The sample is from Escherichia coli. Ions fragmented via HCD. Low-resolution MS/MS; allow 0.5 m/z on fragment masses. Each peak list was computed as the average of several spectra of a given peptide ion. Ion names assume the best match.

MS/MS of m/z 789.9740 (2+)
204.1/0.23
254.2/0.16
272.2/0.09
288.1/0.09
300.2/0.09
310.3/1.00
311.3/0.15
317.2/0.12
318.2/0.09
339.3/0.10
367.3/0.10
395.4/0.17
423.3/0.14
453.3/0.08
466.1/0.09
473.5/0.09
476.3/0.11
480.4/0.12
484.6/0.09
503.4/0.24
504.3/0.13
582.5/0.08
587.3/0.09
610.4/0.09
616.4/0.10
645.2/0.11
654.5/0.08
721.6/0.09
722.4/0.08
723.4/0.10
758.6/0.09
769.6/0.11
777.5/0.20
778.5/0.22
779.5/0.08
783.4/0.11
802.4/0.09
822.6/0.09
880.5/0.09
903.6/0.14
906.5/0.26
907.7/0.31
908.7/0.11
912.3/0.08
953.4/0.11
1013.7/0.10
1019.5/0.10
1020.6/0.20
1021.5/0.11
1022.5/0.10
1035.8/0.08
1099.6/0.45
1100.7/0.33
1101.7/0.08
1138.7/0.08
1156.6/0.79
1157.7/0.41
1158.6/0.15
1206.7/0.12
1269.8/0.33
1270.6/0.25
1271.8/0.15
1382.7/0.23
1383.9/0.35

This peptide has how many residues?
14 residues long.

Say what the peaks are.
204.1 (y2 +GK), 317.2 (y3 +L), 503.4 (y4 +W), 616.4 (y5 +L), 802.4 (y6 +W), 903.6 (y7 +T), 1099.6 (y9 +PV), 1156.6 (y10 +G), 1269.8 (y11 +L), 1382.7 (y12 +L), 310.3 (b3 +PVL), 423.3 (b4 +L), 480.4 (b5 +G), 777.5 (b8 +PVT), 300.2 (y3-NH3), 395.4 (a4), 1100.7 (y9 13C), 1157.7 (y10 13C), 1270.6 (y11 13C)

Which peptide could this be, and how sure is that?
{"PVLLGPVTWLWLGK": "99%"}

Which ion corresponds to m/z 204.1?
m/z 204.1 is assigned as y2, that is, the last 2 residues (GK), charge 1+.

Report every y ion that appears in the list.
y2, y3, y4, y5, y6, y7, y9, y10, y11 and y12.

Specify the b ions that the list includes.
b3, b4, b5 and b8.

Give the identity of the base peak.
m/z 310.3 is labelled b3, which refers to the first 3 residues (PVL), charge 1+.